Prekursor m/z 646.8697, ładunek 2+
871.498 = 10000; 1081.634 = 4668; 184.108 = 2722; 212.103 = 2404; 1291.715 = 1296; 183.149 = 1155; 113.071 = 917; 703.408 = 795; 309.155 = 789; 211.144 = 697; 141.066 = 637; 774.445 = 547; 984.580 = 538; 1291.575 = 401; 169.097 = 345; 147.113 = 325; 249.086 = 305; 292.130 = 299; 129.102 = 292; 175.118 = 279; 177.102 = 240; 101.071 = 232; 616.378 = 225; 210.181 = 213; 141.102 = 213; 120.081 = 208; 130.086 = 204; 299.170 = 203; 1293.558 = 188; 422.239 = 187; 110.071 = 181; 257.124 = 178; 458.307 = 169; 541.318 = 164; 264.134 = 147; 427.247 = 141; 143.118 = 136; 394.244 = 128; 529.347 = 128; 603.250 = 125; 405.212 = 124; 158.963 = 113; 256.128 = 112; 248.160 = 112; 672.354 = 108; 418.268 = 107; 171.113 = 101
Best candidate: [Delta:H(2)C(2)]-NAPLPASSAGLLR, probability 0.85
Modifications: an acetaldehyde adduct on the N-terminus | Monoisotopic mass: 1291.7248 Da | Mass error: +0.0 ppm | Precursor neutral mass: 1291.725 Da
Annotated peaks: 871.50 y9, 1081.63 y11, 184.11 a2, 212.10 b2, 183.15 int(PL-CO), 113.07 a1, 703.41 y7, 309.16 b3, 211.14 int(PL), 141.07 b1, 774.45 y8, 984.58 y10, 169.10 int(AP), 292.13 b3-NH3, 175.12 y1, 616.38 y6, 141.10 int(AP-CO), 422.24 b4, 458.31 y4, 541.32 y11^2, 427.25 y9-H2O^2, 143.12 int(GL-CO), 394.24 a4, 529.35 y5, 405.21 b4-NH3, 256.13 int(PAS), 171.11 int(GL)

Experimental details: The sample under study is from Nitrososphaera viennensis EN76. The sample: strain: EN76; material: membrane fraction; medium: freshwater medium with ammonium chloride and pyruvate; setting: continuous bioreactor culture; extract: n-dodecyl-beta-D-maltoside solubilised membrane proteins, gel bands. Protein cleavage by trypsin. Spectra from Q Exactive HF. Fragments with a clear isotope pattern were recalculated as singly charged ions.